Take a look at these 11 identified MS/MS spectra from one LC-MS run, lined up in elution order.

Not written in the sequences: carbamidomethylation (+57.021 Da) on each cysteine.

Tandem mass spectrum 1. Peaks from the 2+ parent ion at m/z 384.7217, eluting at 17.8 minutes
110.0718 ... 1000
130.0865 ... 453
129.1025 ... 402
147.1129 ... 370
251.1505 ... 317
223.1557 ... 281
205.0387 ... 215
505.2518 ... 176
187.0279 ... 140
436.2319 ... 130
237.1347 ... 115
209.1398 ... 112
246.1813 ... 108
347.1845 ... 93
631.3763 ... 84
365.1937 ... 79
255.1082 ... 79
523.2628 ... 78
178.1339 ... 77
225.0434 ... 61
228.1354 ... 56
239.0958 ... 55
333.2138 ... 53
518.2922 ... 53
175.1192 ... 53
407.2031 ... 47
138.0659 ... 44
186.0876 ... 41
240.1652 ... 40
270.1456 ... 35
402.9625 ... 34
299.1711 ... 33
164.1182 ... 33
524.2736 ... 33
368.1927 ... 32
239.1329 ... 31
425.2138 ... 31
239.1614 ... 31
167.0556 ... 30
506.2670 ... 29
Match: HLNASVK
Match confidence: high, 99%
Cleavages seen: 6 of 6
Fragment assignments: imm(H) at 110.07 | y1-H2O at 129.10 | y1-NH3 at 130.09 | y1 at 147.11 | internal NA at 186.09 | a2 at 223.16 | internal LN at 228.14 | y2 at 246.18 | b2 at 251.15 | internal LNA at 299.17 | y3 at 333.21 | b3-H2O at 347.18 | b3 at 365.19 | b4 at 436.23 | b5-H2O at 505.25 | y5 at 518.29 | b5 at 523.26 | y6 at 631.38

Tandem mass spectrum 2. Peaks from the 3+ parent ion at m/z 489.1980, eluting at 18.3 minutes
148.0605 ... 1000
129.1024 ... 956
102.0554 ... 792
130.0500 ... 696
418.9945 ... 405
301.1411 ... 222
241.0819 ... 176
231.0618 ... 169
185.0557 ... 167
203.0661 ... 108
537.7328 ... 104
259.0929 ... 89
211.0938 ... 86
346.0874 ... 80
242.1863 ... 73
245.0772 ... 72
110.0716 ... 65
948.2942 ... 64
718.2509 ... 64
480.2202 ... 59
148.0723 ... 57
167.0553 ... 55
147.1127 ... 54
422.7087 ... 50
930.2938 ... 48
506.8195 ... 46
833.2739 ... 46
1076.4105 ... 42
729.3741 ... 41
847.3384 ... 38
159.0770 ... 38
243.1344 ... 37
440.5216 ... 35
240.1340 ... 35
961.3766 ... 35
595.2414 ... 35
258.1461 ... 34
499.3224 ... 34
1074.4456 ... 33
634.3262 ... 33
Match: LKKEDDDDDDEE
Match confidence: high, 99%
Cleavages seen: 8 of 11
Fragment assignments: imm(E) at 102.06 | y1-H2O at 130.05 | y1 at 148.06 | b2 at 242.19 | y2-H2O at 259.09 | internal DDD at 346.09 | b7++ at 422.71 | b8++ at 480.22 | b4 at 499.32 | b9++ at 537.73 | b10++ at 595.24 | b6 at 729.37 | b9 at 1074.45

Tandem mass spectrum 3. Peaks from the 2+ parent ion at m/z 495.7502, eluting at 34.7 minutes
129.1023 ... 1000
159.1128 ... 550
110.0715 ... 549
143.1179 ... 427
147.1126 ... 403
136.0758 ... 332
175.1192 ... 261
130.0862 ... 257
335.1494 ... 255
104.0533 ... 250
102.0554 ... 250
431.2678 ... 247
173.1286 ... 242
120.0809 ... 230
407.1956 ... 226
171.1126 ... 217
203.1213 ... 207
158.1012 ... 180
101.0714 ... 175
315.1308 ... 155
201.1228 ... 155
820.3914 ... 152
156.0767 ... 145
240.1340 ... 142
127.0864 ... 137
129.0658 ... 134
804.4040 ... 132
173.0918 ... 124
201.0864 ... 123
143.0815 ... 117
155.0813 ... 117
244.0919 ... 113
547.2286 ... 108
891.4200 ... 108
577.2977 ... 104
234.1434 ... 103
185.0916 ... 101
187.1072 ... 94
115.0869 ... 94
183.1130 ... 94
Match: VAGGEAVMEK
Match confidence: high, 99%
Cleavages seen: 5 of 9
Fragment assignments: imm(E) at 102.06 | imm(M) at 104.05 | y1-H2O at 129.10 | y1-NH3 at 130.09 | a2 at 143.12 | y1 at 147.11 | b2 at 171.11 | internal GGE at 244.09 | internal AGGE at 315.13 | y3 at 407.20 | y5 at 577.30 | y8 at 820.39 | y9 at 891.42

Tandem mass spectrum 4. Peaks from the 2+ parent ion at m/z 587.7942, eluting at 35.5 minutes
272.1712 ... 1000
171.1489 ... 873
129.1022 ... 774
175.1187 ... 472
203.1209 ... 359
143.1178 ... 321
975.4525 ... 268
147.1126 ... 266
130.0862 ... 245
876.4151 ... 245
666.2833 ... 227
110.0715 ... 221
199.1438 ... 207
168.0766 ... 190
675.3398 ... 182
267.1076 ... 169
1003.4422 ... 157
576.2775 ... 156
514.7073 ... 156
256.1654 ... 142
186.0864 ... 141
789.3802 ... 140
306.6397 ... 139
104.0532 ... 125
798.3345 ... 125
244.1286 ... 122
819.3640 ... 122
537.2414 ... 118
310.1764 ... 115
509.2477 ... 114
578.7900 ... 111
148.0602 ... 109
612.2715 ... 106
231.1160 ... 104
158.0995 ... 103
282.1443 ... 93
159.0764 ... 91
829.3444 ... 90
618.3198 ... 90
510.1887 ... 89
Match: QGLSNGSNIER
Match confidence: high, 99%
Cleavages seen: 6 of 10
Fragment assignments: b2-H2O at 168.08 | y1 at 175.12 | b2 at 186.09 | b3-NH3 at 282.14 | precursor-H2O++ at 578.79 | y5 at 618.32 | y6 at 675.34 | y7 at 789.38 | y8 at 876.42

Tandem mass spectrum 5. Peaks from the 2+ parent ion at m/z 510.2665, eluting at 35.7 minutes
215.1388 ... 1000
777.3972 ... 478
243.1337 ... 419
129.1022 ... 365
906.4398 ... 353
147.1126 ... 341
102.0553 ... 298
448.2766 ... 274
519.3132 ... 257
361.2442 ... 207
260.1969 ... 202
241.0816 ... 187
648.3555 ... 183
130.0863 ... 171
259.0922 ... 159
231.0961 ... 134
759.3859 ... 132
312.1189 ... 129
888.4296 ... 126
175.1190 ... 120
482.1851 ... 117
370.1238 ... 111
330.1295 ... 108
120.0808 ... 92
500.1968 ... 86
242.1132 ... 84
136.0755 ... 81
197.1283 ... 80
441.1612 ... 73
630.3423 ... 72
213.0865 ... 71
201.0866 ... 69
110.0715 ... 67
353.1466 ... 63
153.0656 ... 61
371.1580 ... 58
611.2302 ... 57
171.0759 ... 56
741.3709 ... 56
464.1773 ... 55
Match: IEEEASTLK
Match confidence: high, 99%
Cleavages seen: 8 of 8
Fragment assignments: imm(E) at 102.06 | y1-H2O at 129.10 | y1-NH3 at 130.09 | y1 at 147.11 | internal EA at 201.09 | a2 at 215.14 | internal EE-CO at 231.10 | internal EE-H2O at 241.08 | b2 at 243.13 | internal EE at 259.09 | y2 at 260.20 | internal EEA-H2O at 312.12 | internal EEA at 330.13 | y3 at 361.24 | y4 at 448.28 | y5 at 519.31 | y6-H2O at 630.34 | y6 at 648.36 | y7-H2O at 759.39 | y7 at 777.40 | y8-H2O at 888.43 | y8 at 906.44

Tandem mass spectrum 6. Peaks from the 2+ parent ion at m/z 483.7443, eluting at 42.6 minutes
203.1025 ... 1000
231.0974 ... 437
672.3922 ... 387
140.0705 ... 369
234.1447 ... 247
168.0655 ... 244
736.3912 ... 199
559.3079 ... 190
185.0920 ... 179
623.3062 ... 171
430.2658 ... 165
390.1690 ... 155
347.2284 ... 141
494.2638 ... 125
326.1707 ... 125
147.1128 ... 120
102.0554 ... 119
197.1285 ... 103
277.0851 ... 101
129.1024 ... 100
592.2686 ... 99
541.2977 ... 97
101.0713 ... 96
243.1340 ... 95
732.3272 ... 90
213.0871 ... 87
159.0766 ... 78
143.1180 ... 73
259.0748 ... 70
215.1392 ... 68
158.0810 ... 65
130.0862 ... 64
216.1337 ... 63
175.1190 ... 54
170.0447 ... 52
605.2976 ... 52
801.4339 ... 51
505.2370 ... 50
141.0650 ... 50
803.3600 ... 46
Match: TEIEM(ox)LSK
Match confidence: fairly high, 95%
Runners-up: TELEM(ox)LSK (very low, 5%)
Cleavages seen: 6 of 7
Fragment assignments under the best match: imm(E) at 102.06 | y1-H2O at 129.10 | y1-NH3 at 130.09 | y1 at 147.11 | a2 at 203.10 | b2-H2O at 213.09 | internal EI-CO at 215.14 | y2-H2O at 216.13 | b2 at 231.10 | y2 at 234.14 | internal EI at 243.13 | internal EM(ox)-H2O at 259.07 | internal EM(ox) at 277.09 | b3-H2O at 326.17 | y3 at 347.23 | internal IEM(ox) at 390.17 | y4-CH4SO at 430.27 | y4 at 494.26 | y5-CH4SO at 559.31 | y5-H2O at 605.30 | y5 at 623.31 | y6-CH4SO at 672.39 | y6 at 736.39 | y7-CH4SO at 801.43

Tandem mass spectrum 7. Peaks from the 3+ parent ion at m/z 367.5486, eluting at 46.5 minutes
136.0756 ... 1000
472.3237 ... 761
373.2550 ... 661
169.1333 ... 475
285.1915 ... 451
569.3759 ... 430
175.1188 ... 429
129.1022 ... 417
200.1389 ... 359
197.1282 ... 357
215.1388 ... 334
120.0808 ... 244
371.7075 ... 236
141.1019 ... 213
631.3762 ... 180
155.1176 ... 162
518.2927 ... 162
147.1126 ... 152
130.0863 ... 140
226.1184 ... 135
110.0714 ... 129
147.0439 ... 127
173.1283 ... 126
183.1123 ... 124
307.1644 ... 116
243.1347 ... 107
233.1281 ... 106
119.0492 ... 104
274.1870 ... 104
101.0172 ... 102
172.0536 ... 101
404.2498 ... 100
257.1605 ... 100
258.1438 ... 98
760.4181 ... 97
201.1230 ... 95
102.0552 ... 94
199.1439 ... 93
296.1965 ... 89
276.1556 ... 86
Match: NILEINKEK
Match confidence: high, 99%
Cleavages seen: 6 of 8
Fragment assignments: imm(E) at 102.06 | y1-H2O at 129.10 | y1-NH3 at 130.09 | y1 at 147.11 | a2 at 200.14 | y2-H2O at 258.14 | y2 at 276.16 | y6-H2O++ at 371.71 | y3 at 404.25 | y4 at 518.29 | y5 at 631.38 | y6 at 760.42

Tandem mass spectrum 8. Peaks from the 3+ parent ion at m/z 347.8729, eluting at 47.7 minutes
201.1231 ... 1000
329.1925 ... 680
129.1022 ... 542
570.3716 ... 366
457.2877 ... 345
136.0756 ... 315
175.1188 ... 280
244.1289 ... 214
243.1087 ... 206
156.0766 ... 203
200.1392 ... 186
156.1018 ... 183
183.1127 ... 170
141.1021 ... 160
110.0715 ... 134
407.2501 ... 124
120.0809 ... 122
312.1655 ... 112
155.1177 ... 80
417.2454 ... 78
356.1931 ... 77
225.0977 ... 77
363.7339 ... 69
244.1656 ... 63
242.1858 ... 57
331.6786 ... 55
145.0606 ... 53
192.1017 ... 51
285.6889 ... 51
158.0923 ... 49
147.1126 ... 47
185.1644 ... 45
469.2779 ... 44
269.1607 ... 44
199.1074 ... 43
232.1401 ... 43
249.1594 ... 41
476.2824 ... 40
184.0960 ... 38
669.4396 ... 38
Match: DISGVIKPGR
Match confidence: high, 99%
Cleavages seen: 8 of 9
Fragment assignments: internal SG at 145.06 | y1-NH3 at 158.09 | y1 at 175.12 | a2 at 201.12 | y2 at 232.14 | internal IK at 242.19 | internal SGV at 244.13 | y5++ at 285.69 | y3-NH3 at 312.17 | y3 at 329.19 | y7++ at 363.73 | y8++ at 407.25 | y4 at 457.29 | y5 at 570.37 | y6 at 669.44

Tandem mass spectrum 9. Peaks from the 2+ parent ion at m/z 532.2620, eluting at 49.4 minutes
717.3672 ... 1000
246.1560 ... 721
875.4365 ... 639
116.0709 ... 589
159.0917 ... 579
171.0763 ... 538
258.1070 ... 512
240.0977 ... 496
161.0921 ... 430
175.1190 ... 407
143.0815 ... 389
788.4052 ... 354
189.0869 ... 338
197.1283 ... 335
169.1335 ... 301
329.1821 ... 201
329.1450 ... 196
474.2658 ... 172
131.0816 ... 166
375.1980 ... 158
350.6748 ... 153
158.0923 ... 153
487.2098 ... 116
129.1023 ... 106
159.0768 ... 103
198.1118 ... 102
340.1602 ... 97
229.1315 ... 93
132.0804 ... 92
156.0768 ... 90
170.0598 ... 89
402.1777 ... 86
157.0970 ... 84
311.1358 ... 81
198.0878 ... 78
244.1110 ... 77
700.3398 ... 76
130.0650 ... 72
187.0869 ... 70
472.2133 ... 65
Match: STSAWGVEAR
Match confidence: high, 99%
Cleavages seen: 7 of 9
Fragment assignments: internal GV-CO at 129.10 | internal SA-CO at 131.08 | internal GV at 157.10 | y1-NH3 at 158.09 | internal SA at 159.08 | imm(W) at 159.09 | a2 at 161.09 | b2-H2O at 171.08 | y1 at 175.12 | b2 at 189.09 | y2-NH3 at 229.13 | y2 at 246.16 | b3-H2O at 258.11 | b4-H2O at 329.15 | y6-NH3++ at 350.67 | y3 at 375.20 | internal SAWG at 402.18 | y4 at 474.27 | y6-NH3 at 700.34 | y6 at 717.37 | y7 at 788.41 | y8 at 875.44

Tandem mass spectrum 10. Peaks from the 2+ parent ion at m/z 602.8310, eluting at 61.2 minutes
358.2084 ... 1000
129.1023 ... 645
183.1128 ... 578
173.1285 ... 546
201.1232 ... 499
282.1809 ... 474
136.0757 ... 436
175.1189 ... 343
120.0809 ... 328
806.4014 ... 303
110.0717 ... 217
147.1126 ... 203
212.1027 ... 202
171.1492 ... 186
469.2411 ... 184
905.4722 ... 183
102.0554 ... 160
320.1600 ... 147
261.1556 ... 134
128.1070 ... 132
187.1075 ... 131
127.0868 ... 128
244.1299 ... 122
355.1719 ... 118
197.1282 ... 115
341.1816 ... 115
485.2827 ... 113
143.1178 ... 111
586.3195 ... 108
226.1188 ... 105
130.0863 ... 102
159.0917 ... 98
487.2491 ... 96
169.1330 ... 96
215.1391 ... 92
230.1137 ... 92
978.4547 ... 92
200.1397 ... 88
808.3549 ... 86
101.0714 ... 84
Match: VTVVGYVEPNK
Match confidence: high, 99%
Cleavages seen: 8 of 10
Fragment assignments: imm(E) at 102.06 | y1-H2O at 129.10 | y1-NH3 at 130.09 | imm(Y) at 136.08 | y1 at 147.11 | a2 at 173.13 | b2-H2O at 183.11 | b2 at 201.12 | internal PN at 212.10 | y2-NH3 at 244.13 | y2 at 261.16 | b3-H2O at 282.18 | internal VGY at 320.16 | y3-NH3 at 341.18 | y3 at 358.21 | y4-H2O at 469.24 | y4 at 487.25 | y5 at 586.32 | y7 at 806.40 | y8 at 905.47

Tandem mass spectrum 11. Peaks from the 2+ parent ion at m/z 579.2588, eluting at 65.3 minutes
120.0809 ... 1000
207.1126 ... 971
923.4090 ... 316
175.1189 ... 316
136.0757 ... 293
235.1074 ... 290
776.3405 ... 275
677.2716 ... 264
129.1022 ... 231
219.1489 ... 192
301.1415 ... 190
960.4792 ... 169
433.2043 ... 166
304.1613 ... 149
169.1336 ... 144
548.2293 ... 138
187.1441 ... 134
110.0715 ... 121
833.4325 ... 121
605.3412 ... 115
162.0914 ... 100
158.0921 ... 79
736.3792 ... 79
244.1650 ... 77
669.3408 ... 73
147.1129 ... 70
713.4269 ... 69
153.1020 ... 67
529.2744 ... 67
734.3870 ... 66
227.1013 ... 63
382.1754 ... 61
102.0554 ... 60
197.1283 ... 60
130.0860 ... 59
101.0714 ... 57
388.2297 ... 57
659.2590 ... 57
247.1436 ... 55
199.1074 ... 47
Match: SFFVEDEER
Match confidence: high, 99%
Cleavages seen: 7 of 8
Fragment assignments: imm(E) at 102.06 | imm(F) at 120.08 | y1-NH3 at 158.09 | y1 at 175.12 | a2 at 207.11 | internal FV-CO at 219.15 | b2 at 235.11 | internal FV at 247.14 | y2 at 304.16 | b3 at 382.18 | y3 at 433.20 | y4 at 548.23 | y5-H2O at 659.26 | y5 at 677.27 | y6 at 776.34 | y7 at 923.41

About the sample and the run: The sample was sourced from Arabidopsis thaliana. Conditions of this sample: genotype: FER-GFP transgenic; treatment: FER-GFP pull-down. Enzymatic digestion was performed using trypsin. Instrument: Q Exactive Plus; fragmentation: HCD.